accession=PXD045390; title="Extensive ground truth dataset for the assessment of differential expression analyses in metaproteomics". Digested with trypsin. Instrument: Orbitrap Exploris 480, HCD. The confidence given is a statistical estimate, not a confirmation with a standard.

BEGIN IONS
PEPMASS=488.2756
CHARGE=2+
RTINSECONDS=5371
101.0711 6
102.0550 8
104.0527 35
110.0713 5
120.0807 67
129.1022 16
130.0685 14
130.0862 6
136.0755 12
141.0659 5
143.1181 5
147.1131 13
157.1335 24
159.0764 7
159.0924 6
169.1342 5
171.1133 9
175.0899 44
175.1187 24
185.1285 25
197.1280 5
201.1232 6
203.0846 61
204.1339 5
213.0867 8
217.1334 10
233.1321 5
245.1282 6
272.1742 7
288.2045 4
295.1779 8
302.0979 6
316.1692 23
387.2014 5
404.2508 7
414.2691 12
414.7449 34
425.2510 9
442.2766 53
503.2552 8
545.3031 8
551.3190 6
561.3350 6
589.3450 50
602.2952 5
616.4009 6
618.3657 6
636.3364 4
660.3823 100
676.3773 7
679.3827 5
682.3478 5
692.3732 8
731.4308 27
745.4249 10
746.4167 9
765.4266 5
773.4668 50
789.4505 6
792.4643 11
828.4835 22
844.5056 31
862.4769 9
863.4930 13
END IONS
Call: MAIAFPAVR
How sure: very high
PTMs: none; Monoisotopic mass: 974.5372 Da; Error: -0.5 ppm; Bond coverage: 6 of 8; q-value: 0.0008; Order taken from the database: P6-V8
Interpreted peaks:
- y1, 175.1187
- y4, 442.2766
- y5, 589.3450
- y5(2+), 295.1779
- y6, 660.3823
- y7, 773.4668
- y8, 844.5056
- b2, 203.0846
- b3, 316.1692
- b4, 387.2014
- y4-NH3, 425.2510
- a2, 175.0899
- int AV-CO, 143.1181
- int AI-CO, 157.1335
- int AV, 171.1133
- int AI, 185.1285
- int FP-CO, 217.1334
- int FP, 245.1282
- immonium M, 104.0527
- immonium F, 120.0807